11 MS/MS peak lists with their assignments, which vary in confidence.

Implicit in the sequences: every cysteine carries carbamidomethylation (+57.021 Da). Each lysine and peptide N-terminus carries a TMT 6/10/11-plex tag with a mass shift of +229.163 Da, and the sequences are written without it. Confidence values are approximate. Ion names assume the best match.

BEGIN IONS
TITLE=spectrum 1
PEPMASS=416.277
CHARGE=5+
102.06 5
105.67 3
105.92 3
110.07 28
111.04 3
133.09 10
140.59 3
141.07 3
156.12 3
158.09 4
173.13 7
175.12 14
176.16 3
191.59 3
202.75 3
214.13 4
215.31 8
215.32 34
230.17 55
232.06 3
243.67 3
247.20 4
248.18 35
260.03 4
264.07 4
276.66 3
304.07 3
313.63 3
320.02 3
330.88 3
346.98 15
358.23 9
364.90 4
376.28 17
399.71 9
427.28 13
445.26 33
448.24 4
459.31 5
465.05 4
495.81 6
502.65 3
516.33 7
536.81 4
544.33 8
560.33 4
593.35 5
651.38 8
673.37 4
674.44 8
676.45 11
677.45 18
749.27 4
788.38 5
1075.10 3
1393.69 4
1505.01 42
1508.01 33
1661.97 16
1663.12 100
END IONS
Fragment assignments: none made
Top candidate: none found

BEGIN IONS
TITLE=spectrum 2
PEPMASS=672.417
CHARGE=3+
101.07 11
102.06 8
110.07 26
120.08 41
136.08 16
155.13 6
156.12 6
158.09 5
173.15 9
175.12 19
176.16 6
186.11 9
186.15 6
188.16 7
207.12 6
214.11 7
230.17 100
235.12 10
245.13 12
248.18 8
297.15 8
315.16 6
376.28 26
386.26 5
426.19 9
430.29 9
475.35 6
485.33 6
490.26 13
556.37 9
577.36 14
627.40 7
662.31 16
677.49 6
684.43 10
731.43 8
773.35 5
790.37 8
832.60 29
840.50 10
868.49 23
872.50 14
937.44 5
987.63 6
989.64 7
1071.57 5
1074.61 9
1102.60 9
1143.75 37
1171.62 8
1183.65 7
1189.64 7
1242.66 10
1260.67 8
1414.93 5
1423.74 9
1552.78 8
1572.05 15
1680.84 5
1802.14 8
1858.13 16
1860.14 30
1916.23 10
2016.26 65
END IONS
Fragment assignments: none made
Top candidate: unassigned

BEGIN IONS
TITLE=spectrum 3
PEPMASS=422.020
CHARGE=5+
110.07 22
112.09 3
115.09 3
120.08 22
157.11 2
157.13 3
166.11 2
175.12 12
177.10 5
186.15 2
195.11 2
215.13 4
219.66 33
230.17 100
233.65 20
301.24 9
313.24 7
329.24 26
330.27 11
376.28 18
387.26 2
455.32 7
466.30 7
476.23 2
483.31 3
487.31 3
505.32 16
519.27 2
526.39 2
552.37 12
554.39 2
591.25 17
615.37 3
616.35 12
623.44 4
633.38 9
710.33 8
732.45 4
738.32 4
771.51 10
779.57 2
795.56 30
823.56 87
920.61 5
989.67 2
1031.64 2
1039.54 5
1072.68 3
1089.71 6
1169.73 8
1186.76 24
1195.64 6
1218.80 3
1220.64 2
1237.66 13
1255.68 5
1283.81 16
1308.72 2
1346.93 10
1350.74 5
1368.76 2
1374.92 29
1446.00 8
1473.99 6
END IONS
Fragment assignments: none made
Top candidate: no peptide assigned

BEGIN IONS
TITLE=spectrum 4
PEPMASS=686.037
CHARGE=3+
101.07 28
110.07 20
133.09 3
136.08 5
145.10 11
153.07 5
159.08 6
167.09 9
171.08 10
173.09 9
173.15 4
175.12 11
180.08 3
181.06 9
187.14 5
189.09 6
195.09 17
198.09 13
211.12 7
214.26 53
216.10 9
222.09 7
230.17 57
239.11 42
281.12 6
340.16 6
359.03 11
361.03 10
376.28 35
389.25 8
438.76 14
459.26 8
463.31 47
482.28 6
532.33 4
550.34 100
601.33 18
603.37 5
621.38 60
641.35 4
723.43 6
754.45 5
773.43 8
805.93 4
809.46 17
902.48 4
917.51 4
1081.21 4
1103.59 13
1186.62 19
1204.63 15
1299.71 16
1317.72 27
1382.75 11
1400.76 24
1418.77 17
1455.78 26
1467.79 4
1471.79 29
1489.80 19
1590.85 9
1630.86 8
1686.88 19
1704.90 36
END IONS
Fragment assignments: 175.12 y1; 389.25 y3; 601.33 y5; 438.76 b4 2+; 482.28 b5 2+; 1455.78 b9; 136.08 immonium Y; 230.17 cleaved tag
Top candidate: SKSDSYTLDPDTLR [low]

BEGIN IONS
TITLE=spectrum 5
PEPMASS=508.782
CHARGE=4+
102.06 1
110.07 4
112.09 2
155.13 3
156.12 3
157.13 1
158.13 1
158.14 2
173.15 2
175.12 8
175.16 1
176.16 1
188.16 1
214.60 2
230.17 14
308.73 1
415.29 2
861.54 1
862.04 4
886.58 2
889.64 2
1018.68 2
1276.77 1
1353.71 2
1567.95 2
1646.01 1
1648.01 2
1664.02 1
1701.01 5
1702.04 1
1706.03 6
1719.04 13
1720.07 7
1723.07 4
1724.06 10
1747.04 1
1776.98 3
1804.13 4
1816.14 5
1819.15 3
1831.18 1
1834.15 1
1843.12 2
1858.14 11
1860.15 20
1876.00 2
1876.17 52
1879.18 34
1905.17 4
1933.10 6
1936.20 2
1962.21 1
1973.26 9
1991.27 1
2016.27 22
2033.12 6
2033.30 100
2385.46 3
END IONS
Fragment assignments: none made
Top candidate: no confident match

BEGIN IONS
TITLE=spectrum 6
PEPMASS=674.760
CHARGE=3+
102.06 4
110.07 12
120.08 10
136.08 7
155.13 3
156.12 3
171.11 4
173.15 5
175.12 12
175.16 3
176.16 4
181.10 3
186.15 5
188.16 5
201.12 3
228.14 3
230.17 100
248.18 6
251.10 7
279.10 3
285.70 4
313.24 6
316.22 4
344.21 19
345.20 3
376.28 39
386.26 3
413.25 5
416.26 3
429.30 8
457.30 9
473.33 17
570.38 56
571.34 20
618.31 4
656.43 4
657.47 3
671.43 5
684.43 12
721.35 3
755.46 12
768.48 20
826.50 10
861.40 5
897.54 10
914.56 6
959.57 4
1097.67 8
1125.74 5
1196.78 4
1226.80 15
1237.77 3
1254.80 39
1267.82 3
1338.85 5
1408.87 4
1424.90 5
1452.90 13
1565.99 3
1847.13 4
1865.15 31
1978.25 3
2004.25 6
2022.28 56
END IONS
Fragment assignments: 376.28 y1; 1452.90 y9; 1565.99 y10; 344.21 b1; 457.30 b2; 570.38 b3; 316.22 a1; 429.30 a2; 2022.28 precursor; 110.07 immonium H; 230.17 cleaved tag
Top candidate: NIIPPLSSTKHK [medium]

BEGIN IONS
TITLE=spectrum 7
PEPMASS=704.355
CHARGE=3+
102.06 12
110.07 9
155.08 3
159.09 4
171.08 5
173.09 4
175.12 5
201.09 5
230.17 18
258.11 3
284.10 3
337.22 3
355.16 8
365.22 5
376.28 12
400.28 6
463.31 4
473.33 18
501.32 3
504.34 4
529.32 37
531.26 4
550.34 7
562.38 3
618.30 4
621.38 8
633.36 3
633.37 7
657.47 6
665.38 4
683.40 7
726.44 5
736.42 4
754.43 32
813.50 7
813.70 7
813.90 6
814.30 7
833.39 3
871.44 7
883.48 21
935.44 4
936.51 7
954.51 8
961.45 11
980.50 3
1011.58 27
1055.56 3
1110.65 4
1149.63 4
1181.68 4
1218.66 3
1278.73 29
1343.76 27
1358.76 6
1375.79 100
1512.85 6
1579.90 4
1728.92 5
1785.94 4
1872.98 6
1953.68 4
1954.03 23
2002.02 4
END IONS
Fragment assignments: none made
Top candidate: no peptide assigned

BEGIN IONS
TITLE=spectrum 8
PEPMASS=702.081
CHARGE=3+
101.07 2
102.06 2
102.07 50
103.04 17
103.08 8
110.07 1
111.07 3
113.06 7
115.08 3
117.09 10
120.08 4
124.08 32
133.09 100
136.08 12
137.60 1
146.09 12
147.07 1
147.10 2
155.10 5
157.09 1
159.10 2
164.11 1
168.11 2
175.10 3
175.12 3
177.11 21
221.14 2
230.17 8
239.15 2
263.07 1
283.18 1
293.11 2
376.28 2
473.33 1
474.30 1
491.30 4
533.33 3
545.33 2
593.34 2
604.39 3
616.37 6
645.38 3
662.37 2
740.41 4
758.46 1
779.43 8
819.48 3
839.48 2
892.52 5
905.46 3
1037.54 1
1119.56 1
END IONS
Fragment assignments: none made
Top candidate: unidentified

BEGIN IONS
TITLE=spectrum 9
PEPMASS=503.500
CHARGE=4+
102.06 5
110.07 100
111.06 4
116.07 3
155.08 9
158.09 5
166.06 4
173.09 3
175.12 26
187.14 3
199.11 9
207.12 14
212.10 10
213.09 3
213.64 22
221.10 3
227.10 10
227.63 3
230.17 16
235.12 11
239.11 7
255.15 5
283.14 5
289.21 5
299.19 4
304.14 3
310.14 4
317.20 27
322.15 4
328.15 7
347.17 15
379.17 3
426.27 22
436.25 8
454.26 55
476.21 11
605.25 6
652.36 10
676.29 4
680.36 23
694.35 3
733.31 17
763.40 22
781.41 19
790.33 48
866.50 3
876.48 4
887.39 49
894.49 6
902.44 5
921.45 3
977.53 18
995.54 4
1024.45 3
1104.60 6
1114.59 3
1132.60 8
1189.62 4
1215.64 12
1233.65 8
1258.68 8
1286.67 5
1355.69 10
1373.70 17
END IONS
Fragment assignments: none made
Top candidate: not identified

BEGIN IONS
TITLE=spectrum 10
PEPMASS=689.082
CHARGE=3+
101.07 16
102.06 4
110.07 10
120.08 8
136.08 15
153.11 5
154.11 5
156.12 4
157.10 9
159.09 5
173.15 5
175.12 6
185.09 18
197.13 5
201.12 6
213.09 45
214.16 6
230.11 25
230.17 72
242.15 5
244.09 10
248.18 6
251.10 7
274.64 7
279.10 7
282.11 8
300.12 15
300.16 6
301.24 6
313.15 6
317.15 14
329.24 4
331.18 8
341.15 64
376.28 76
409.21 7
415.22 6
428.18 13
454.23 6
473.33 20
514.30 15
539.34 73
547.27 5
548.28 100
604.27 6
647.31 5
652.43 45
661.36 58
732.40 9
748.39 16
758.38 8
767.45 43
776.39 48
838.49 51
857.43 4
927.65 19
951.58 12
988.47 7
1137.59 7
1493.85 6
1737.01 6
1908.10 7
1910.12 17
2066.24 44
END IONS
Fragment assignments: none made
Top candidate: none found

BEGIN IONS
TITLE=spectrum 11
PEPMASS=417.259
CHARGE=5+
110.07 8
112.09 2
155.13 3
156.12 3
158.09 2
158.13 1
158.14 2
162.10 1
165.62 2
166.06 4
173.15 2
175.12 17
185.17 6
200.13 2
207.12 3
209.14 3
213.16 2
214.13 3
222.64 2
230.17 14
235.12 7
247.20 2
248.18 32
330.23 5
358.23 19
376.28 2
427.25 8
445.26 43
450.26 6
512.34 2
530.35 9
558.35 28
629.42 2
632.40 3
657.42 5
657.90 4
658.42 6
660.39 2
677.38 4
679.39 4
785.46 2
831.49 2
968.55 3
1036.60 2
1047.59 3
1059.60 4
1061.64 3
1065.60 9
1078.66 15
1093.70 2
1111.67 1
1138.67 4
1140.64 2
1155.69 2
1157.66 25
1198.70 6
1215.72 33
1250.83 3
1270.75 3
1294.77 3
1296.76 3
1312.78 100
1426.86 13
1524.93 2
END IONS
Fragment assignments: none made
Top candidate: no peptide assigned

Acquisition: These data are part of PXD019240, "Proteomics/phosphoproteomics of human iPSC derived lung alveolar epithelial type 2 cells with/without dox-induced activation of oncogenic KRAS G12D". The sample was sourced from Homo sapiens. The sample was digested using trypsin. MS used: Q Exactive HF-X. Fragments with a clear isotope pattern were recalculated as singly charged ions.